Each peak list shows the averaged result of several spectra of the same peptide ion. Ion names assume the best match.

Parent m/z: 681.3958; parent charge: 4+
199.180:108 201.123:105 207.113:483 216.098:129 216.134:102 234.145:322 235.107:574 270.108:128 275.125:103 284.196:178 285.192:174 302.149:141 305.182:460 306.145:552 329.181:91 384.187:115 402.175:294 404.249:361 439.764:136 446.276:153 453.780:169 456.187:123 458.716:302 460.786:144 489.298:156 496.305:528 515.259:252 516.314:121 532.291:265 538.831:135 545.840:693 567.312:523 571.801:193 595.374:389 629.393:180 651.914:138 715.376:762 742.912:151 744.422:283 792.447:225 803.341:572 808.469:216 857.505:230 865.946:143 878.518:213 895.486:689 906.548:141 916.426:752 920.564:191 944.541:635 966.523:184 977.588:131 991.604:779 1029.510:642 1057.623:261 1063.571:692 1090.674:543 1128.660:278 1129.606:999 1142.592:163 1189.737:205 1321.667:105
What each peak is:
234.145: y_2+ +SK
305.182: y_3+ +A
404.249: y_4+ +V
567.312: y_5+ +Y
895.486: y_8+ +SQI
966.523: y_9+ +A
1063.571: y_10+ +P
532.291: y_10++
1321.667: y_13+ +GSN
920.564: b_10+
460.786: b_10++
991.604: b_11+ +A
496.305: b_11++
1090.674: b_12+ +V
545.840: b_12++
1189.737: b_13+ +V
595.374: b_13++
651.914: b_14++ +L
216.134: y_2-H2O+
216.098: int(SQ)
284.196: int(LAV)
329.181: int(SQI)
384.187: int(PASQ)
Peptide matches: {"IAAGLRAPGLAVVLVGSNPASQIYVASK": 0.99}
Theoretical neutral mass: 2721.5541 Da
Bond coverage: 13 of 27
Protein match: Bifunctional protein FolD (folD, P24186)

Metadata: Species of origin: Escherichia coli. The peptide ions were fragmented by HCD.